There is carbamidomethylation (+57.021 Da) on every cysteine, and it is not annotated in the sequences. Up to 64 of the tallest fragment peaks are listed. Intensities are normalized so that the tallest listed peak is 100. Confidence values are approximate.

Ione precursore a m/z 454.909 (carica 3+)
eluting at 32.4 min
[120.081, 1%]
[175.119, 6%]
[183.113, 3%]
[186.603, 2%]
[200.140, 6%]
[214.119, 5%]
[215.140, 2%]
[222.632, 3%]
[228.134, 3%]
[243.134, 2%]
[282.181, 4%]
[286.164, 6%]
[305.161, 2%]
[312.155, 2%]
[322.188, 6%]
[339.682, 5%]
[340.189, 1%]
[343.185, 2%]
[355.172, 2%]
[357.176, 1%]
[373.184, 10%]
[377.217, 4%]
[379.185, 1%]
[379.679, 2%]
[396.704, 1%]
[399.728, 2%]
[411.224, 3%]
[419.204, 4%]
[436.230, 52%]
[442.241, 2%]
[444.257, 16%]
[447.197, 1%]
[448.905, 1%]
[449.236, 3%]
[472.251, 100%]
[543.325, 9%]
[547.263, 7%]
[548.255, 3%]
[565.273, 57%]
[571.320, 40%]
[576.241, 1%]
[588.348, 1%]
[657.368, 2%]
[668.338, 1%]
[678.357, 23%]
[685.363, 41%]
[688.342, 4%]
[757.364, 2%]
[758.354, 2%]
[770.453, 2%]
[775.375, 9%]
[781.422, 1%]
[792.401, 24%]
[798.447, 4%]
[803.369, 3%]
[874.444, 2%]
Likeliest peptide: RESVVNLENFR [secure]
Modified residues: none
Chemical formula: C58H95N19O19
Matched intensity: 91%
Ions assigned: 120.081 immonium F | 175.119 y1 | 200.140 internal NL-CO | 214.119 internal VN | 215.140 internal LE-CO | 228.134 internal NL | 243.134 internal LE | 286.164 b5++ | 305.161 y2-NH3 | 322.188 y2 | 339.682 y5++ | 343.185 b6++ | 355.172 b3-H2O | 357.176 internal NLE | 373.184 b3 | 396.704 y6++ | 399.728 b7++ | 419.204 y3-NH3 | 436.230 y3 | 444.257 a4 | 448.905 prec-H2O+++ | 449.236 prec-NH3+++ | 472.251 b4 | 543.325 a5 | 547.263 y4-H2O | 565.273 y4 | 571.320 b5 | 657.368 a6 | 668.338 b6-NH3 | 678.357 y5 | 685.363 b6 | 770.453 a7 | 775.375 y6-NH3 | 781.422 b7-NH3 | 792.401 y6 | 798.447 b7 | 874.444 y7-NH3

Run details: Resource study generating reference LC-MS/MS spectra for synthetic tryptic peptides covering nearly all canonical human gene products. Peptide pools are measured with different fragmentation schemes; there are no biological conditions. The sample: run type: standard. The peptide ions were fragmented by HCD. Source: synthetic peptides.